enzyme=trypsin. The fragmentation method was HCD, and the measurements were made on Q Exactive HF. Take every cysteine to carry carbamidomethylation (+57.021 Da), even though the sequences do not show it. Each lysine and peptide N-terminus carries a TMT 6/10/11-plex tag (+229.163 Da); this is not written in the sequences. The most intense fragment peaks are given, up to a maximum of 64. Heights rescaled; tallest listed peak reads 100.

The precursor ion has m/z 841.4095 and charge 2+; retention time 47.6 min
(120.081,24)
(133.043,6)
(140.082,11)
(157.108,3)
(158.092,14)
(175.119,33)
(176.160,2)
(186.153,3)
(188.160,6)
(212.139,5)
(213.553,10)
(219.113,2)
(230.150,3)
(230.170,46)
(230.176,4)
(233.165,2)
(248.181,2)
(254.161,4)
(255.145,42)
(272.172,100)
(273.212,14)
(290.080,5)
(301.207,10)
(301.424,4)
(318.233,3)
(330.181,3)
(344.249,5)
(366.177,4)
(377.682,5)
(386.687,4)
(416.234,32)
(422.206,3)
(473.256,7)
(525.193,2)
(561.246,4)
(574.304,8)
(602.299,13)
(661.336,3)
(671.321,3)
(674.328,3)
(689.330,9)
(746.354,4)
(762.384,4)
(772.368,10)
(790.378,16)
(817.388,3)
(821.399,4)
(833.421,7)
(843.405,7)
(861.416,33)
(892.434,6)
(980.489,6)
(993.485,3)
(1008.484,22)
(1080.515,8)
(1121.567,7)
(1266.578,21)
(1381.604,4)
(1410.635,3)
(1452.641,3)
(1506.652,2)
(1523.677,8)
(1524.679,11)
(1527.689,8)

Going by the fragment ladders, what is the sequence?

At charge 2+, a precursor m/z of 841.4095 gives a neutral mass of 1680.804 Da.

Beginning at water plus a proton (19.018), read the y ions from the C-terminus:
y1 175.119: +156.101 = R
y2 272.172: +97.053 = P
y4 561.246: +289.074 = possibly C(+57.02) + E
y5 674.328: +113.082 = L/I
y6 821.399: +147.071 = F
y7 892.434: +71.035 = A
y8 993.485: +101.051 = T
y9 1080.515: +87.030 = S
y(n) 1266.578: +186.063 = possibly W, or A + D, or E + G
y(n) 1381.604: +115.026 = D
Mass difference, last y ion to MH+: 300.21 = A with the terminal +229.16

From a start of one proton (1.007), the b ions read from the N-terminal end:
b1 301.207: +300.200 = A with the terminal +229.16
b2 416.234: +115.027 = D
b3 473.256: +57.022 = G
b4 602.299: +129.043 = E
b5 689.330: +87.031 = S
b6 790.378: +101.048 = T
b7 861.416: +71.038 = A
b8 1008.484: +147.068 = F
b9 1121.567: +113.083 = L/I
b11 1410.635: +289.068 = possibly C(+57.02) + E
From the last b ion up to MH+ less water: 253.17 = possibly P + R

Putting the steps together: ADGESTAFL(289.068 Da)PR. This is not a full sequence. L is written for L/I.

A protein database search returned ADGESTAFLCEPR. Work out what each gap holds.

289.068 = C[+57.0215]E (calculated 289.073)
The peptide's calculated mass is 1680.798 Da.

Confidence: 0.99
Ions assigned: 120.081 is imm. F, 133.043 is imm. C(cam), 157.108 is y1-H2O, 158.092 is y1-NH3, 175.119 is y1, 219.113 is internal AF, 230.170 is intact tag, 254.161 is y2-H2O, 255.145 is y2-NH3, 272.172 is y2, 273.212 is a1, 290.080 is internal CE, 301.207 is b1, 416.234 is b2, 473.256 is b3, 561.246 is y4, 574.304 is a4, 602.299 is b4, 661.336 is a5, 671.321 is b5-H2O, 674.328 is y5, 689.330 is b5, 762.384 is a6, 772.368 is b6-H2O, 790.378 is b6, 821.399 is y6, 833.421 is a7, 843.405 is b7-H2O, 861.416 is b7, 892.434 is y7, 980.489 is a8, 993.485 is y8, 1008.484 is b8, 1080.515 is y9, 1121.567 is b9, 1266.578 is y11, 1381.604 is y12, 1410.635 is b11